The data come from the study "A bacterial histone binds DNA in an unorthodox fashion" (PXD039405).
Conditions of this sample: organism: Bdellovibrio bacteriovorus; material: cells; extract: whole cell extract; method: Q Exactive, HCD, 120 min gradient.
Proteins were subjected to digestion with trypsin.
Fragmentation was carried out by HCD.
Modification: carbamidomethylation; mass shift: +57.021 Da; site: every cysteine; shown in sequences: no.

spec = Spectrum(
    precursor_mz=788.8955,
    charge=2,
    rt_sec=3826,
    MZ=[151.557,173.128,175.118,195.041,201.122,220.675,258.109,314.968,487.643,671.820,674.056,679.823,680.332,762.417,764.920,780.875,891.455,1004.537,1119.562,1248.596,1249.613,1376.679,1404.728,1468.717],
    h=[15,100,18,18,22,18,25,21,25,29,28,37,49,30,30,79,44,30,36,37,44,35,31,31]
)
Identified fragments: 173.13 -> a2, 175.12 -> y1, 201.12 -> b2, 258.11 -> int. QE, 679.82 -> y11-H2O^2, 680.33 -> y11-NH3^2, 762.42 -> y6, 891.46 -> y7, 1004.54 -> y8, 1119.56 -> y9, 1248.60 -> y10, 1376.68 -> y11
Sequence: SIQEDLEQTETKR
Confidence in the match: 99%
Chemical formula: C64H109N19O27; Theoretical neutral mass: 1575.7740 Da; Precursor mass error: +1.5 ppm; Bonds covered: 7 of 12; Protein: Trigger factor (tig, Q6MH01); Residues: 270-282; Taxon: Bdellovibrio bacteriovorus; Measured neutral mass: 1575.776 Da; Residues the ladder does not order: S1-I2, Q8-K12